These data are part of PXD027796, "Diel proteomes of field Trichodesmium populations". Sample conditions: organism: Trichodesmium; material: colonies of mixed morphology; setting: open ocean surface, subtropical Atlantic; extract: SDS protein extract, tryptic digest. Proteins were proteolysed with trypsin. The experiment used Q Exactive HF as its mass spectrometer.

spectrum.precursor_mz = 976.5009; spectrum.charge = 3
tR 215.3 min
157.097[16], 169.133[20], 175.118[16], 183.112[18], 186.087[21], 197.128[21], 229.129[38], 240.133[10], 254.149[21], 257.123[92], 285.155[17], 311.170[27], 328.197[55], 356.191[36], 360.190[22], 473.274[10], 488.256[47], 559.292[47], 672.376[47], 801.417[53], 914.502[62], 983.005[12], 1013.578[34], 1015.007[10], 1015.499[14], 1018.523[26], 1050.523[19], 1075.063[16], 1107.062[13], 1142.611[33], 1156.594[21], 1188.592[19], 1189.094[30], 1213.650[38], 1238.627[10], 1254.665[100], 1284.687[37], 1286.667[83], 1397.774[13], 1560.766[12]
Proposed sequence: VGAGAPVYLAAVM[+15.9949]EYLAAEVLELAGNAAR, carrying a sodium ion in place of a proton (+21.982 Da) at an undetermined site
Reliability: probable
Other candidates: n/a
Precursor neutral mass: 2926.481 Da
Peaks accounted for: 157.097 [b2], 169.133 [int PV-CO], 175.118 [y1], 186.087 [int NA], 197.128 [int PV], 229.129 [y2-NH3], 257.123 [int NAA], 285.155 [b4], 328.197 [a5], 356.191 [b5], 360.190 [int PVY], 473.274 [int PVYL], 488.256 [y5], 559.292 [y6], 672.376 [y7], 801.417 [y8], 914.502 [y9], 983.005 [y19-CH4SO^2+], 1013.578 [y10], 1015.007 [y19^2+], 1018.523 [y20-CH4SO^2+], 1050.523 [y20^2+], 1075.063 [y21-CH4SO^2+], 1107.062 [y21^2+], 1142.611 [y11], 1156.594 [y22-CH4SO^2+], 1188.592 [y22^2+], 1189.094 [y22^2+ M+1], 1213.650 [y12], 1284.687 [y13], 1397.774 [y14]